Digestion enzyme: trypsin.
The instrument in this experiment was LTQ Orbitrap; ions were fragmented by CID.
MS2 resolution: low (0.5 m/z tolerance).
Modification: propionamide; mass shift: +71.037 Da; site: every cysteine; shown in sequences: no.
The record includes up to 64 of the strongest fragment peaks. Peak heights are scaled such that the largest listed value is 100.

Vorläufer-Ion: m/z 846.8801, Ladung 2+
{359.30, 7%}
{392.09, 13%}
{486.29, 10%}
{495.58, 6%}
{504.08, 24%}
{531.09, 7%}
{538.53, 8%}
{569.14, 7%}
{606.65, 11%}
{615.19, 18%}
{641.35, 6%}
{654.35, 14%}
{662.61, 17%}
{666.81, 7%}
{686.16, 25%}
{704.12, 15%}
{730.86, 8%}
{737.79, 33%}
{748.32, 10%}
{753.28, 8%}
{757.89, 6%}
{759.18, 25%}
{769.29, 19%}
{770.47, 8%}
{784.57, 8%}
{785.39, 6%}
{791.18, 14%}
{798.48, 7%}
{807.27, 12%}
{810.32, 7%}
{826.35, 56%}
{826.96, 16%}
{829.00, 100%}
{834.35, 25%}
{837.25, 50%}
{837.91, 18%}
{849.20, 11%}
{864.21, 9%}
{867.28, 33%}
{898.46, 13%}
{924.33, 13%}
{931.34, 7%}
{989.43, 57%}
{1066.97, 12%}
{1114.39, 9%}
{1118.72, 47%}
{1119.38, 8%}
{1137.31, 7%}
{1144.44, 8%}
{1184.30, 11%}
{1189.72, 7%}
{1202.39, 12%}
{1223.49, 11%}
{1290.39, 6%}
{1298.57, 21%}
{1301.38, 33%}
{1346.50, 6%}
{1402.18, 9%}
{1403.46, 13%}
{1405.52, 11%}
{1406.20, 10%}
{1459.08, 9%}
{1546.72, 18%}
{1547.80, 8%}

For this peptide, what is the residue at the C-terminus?
K = lysine.

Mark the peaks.
y4 at 392.09, y6 at 654.35, y7 at 769.29, y8 at 826.35, y9 at 989.43, y10 at 1118.72, y11 at 1189.72, y12 at 1290.39, y13 at 1405.52, b5 at 504.08, b7 at 704.12, b8 at 867.28, b9 at 924.33, b11 at 1202.39, b12 at 1301.38, b15 at 1546.72, y14-H2O(2+) at 737.79, b7-H2O at 686.16, b8-H2O at 849.20, b11-H2O at 1184.30, b5-H2O or y9-H2O(2+) at 486.29, parent-H2O(2+) at 837.91, y7 isotope at 770.47, b15 isotope at 1547.80

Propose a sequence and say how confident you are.
SISDTAEYGDYVTGSK
Certainty: 0.99

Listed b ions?
b5, b7, b8, b9, b11, b12 and b15.

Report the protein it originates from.
Ketol-acid reductoisomerase (NADP(+)) (ilvC, A0A4P9C686), residues 250 to 265.

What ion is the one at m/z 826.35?
m/z 826.35: y8, the last 8 residues (GDYVTGSK), charge 1+.

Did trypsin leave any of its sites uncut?
No missed sites.